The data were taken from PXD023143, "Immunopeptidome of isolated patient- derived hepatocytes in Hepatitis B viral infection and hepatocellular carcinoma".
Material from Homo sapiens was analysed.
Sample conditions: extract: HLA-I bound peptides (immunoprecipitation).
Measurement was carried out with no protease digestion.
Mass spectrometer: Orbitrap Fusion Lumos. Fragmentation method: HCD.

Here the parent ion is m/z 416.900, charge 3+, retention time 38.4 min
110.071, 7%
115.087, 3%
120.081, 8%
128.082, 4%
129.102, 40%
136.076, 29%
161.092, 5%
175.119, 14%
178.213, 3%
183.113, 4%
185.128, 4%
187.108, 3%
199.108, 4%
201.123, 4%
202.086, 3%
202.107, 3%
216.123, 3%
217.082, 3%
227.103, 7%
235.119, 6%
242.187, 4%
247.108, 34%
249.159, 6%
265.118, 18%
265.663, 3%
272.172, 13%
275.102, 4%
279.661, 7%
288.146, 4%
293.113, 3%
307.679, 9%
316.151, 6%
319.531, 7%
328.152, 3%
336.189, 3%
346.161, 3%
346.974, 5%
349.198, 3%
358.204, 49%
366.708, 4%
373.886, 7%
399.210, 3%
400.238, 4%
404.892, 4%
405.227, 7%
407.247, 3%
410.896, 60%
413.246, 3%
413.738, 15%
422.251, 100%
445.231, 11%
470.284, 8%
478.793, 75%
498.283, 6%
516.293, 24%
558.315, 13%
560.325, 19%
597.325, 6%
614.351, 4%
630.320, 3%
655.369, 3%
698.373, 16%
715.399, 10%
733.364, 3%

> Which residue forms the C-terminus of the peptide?
R = arginine.

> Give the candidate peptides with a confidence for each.
EYIKTWRPR
Probability correct: 99%

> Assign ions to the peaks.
{"immonium Y": 136.076, "y1": 175.119, "internal IK": 242.187, "a2": 265.118, "y2": 272.172, "b2-H2O": 275.102, "b2": 293.113, "y4++": 307.679, "y7+++": 319.531, "y5-H2O++": 349.198, "y5++": 358.204, "y8+++": 373.886, "precursor-H2O+++": 410.896, "y6-H2O++": 413.246, "y6-NH3++": 413.738, "y6++": 422.251, "y7-NH3++": 470.284, "y7++": 478.793, "y8++": 560.325, "y4-NH3": 597.325, "y4": 614.351, "y5-NH3": 698.373, "y5": 715.399}